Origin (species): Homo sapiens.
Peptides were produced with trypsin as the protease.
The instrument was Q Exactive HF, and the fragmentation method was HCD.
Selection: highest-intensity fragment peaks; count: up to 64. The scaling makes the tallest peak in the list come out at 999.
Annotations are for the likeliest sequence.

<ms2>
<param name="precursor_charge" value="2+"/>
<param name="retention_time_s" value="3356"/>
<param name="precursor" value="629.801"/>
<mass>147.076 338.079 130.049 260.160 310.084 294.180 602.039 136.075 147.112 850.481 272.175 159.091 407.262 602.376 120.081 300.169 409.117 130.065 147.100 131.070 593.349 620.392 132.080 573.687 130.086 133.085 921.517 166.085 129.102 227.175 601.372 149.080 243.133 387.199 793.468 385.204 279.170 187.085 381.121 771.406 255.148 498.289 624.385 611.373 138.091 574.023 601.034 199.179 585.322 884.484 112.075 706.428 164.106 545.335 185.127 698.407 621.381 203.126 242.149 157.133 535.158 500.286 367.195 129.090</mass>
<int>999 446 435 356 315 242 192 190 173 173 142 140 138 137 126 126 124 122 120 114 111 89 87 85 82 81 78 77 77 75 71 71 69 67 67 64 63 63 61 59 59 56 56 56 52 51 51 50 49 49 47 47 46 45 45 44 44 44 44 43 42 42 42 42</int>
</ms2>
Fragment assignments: Imm-F 120.08 | y1-H2O 129.10 | y1-NH3 130.09 | y1 147.11 | Imm-W 159.09 | y2 294.18 | a2 310.08 | b2 338.08 | a3 381.12 | int SLW 387.20 | y3 407.26 | b3 409.12 | int SLWL 500.29 | b5-H2O 535.16 | y4 593.35 | y5 706.43 | y6 793.47 | y7 850.48 | y8 921.52
Candidates, best first:
* C[+47.9847]WAGSLWLFK 85%
Mods: trioxidation on C1
Molecular formula: C60H83N13O15S
Monoisotopic mass: 1257.5852 Da
Matched intensity: 34%
Bonds covered: 8 of 9
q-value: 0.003
Organism: Homo sapiens
Order not fixed by the main ion series: C1-W2